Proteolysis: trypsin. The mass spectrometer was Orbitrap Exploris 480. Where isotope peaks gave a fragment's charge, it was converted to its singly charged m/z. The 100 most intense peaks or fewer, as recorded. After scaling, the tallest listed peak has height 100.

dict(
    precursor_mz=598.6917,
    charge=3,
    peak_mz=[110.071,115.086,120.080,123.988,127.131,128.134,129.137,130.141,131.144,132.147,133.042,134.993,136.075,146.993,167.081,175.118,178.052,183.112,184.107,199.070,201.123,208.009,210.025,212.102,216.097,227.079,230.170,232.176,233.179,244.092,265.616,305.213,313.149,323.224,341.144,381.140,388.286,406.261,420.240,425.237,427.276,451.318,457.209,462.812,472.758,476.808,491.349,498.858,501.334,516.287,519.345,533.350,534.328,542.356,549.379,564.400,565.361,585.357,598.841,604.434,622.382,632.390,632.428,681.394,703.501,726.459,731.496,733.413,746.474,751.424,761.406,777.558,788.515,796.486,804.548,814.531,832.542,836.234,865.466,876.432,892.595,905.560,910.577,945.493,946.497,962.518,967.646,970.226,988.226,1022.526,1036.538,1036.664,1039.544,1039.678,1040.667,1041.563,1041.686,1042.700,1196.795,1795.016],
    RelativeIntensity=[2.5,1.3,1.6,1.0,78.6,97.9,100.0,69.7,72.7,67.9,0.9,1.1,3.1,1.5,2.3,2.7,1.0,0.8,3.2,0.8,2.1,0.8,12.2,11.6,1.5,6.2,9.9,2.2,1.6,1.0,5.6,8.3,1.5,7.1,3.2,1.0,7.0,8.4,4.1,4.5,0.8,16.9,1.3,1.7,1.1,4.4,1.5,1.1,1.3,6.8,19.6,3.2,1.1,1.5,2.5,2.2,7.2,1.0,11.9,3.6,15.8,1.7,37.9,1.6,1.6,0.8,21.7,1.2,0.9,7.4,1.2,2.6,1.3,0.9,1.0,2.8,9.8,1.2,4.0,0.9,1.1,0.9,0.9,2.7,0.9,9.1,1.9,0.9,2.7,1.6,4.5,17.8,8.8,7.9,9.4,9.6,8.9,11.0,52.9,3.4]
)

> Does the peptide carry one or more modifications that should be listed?
Yes, it carries a TMTpro tag on the N-terminus and a TMTpro tag on K11.

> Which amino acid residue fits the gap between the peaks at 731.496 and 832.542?
The gap is 101.046, which matches threonine (T), residue mass 101.048.

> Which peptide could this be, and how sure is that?
[TMTpro]-TLLVTPNEGNK[TMTpro], almost certain

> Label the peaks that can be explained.
y1 (451.318), y2 (565.361), y3 (622.382), y4 (751.424), y5 (865.466), y6 (962.518), b1 (406.261), b2 (519.345), b3 (632.428), b4 (731.496), b5 (832.542), y4-H2O (733.413), y6-NH3 (945.493), y6-H2O^2 (472.758), b2-H2O (501.334), b5-H2O (814.531), a2 (491.349), a3 (604.434), a4 (703.501), a5 (804.548), int(TPN) (313.149), int(PNE) (341.144), whole tag (305.213), reporter (127.131), reporter (128.134), reporter (129.137), reporter (130.141), reporter (131.144), reporter (132.147), y6-NH3+i (946.497)

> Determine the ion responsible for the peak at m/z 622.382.
mz=622.382; ion=y3; description=the last 3 residues (GNK), charge 1+

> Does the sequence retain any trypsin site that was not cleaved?
There are none.